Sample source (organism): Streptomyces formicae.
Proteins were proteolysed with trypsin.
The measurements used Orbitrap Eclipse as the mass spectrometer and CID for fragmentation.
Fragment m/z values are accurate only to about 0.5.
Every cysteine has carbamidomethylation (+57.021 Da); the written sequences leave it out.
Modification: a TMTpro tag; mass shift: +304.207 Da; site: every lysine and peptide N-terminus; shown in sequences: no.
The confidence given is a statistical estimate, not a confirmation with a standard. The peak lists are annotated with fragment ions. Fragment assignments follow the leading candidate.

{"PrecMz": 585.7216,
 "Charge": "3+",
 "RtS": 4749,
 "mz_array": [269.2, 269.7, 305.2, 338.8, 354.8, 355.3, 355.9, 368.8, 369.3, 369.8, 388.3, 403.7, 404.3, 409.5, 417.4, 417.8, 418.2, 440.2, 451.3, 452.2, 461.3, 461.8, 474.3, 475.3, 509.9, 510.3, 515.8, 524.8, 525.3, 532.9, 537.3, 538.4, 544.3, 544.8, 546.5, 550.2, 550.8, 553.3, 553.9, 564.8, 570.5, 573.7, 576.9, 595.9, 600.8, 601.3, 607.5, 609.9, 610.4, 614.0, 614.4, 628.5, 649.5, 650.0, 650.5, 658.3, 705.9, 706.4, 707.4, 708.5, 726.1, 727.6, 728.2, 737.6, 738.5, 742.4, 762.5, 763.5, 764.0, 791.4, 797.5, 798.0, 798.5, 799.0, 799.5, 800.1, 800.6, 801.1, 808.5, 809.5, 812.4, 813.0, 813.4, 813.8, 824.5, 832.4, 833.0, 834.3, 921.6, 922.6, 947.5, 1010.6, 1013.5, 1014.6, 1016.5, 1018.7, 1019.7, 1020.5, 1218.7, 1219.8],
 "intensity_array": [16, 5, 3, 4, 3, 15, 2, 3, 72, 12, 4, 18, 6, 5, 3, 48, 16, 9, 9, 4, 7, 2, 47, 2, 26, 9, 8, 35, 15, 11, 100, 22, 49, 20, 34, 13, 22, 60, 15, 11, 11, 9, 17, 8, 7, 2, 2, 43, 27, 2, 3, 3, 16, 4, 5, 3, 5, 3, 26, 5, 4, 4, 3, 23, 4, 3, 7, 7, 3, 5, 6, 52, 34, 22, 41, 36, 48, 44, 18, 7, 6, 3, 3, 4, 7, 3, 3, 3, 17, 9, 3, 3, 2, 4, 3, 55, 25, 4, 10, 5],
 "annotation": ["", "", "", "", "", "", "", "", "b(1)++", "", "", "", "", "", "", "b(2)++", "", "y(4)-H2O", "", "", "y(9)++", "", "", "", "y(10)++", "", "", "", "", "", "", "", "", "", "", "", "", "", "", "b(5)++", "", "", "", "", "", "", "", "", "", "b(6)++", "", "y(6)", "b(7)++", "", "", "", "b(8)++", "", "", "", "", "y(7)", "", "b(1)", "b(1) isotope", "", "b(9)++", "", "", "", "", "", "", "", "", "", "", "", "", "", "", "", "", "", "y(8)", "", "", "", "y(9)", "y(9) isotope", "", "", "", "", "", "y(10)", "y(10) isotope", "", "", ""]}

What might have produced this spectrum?
KPPPVVAILGR (99%)

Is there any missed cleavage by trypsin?
The peptide contains none.

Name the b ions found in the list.
b1, b2, b5, b6, b7, b8 and b9.